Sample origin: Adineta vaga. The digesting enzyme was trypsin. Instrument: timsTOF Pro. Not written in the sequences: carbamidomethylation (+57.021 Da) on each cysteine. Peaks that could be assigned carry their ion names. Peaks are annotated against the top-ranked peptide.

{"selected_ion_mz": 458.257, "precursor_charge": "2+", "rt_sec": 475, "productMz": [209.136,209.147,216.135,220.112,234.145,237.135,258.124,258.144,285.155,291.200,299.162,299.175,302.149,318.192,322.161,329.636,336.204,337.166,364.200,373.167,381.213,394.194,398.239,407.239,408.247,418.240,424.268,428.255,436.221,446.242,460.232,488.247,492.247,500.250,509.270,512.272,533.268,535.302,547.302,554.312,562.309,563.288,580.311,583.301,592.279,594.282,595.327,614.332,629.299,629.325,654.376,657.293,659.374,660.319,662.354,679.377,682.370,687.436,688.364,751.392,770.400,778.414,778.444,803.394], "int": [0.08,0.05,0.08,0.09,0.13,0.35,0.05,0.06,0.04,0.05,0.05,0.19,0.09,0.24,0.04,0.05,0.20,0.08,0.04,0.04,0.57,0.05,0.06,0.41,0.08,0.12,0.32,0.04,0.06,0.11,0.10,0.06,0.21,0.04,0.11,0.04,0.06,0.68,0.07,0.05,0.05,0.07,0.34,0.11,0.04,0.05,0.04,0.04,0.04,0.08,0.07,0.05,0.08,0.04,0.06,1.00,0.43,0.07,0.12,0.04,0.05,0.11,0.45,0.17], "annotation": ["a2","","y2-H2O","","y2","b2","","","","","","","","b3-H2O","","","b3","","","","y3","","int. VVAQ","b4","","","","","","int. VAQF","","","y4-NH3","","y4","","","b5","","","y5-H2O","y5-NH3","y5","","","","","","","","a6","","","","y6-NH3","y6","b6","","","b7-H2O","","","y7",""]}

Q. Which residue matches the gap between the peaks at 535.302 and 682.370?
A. gap=147.068; residue=phenylalanine (F); residue mass=147.068

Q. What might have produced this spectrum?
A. HVVAQFSK
Reliability: firm

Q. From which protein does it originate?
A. Sperm-associated antigen 6 (EDS130_LOCUS35030, A0A815JVJ3, Adineta ricciae), residues 431 to 438 (shared; other genes: 8).

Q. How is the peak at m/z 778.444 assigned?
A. The m/z 778.444 peak is y7, meaning the last 7 residues (VVAQFSK), charge 1+.

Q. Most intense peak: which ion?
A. Ion: y6. m/z: 679.377. Corresponds to the last 6 residues (VAQFSK), charge 1+.

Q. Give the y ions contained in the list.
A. y2, y3, y4, y5, y6 and y7.